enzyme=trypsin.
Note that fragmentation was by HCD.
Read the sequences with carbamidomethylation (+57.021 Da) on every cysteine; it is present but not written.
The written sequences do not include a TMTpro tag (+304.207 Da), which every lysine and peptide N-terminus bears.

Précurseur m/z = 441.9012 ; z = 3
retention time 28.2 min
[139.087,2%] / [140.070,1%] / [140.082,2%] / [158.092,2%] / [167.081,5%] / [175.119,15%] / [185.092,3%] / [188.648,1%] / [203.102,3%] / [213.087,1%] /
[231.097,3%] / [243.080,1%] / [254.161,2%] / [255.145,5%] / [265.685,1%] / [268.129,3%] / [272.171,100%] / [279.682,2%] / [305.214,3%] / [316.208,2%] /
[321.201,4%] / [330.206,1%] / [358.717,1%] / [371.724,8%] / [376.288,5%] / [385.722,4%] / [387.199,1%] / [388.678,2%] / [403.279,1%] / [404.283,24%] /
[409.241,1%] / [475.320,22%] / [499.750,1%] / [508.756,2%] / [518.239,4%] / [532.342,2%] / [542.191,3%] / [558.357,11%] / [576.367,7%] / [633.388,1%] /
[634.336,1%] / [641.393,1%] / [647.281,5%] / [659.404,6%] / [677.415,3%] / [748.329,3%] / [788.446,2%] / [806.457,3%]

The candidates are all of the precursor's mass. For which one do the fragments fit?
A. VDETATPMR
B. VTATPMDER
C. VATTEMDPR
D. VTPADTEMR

Candidate C: VATTEMDPR. Matched b and y ions: 2 for A, 6 for B, 11 for C and 3 for D.

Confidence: 0.99
Peaks accounted for: 158.09 y1-NH3; 175.12 y1; 185.09 internal DP-CO; 203.10 internal TT; 213.09 internal DP; 231.10 internal TE; 254.16 y2-H2O; 255.15 y2-NH3; 272.17 y2; 305.21 cleaved tag; 376.29 a1; 387.20 y3; 404.28 b1; 475.32 b2; 518.24 y4; 558.36 b3-H2O; 576.37 b3; 647.28 y5; 659.40 b4-H2O; 677.42 b4; 748.33 y6; 788.45 b5-H2O; 806.46 b5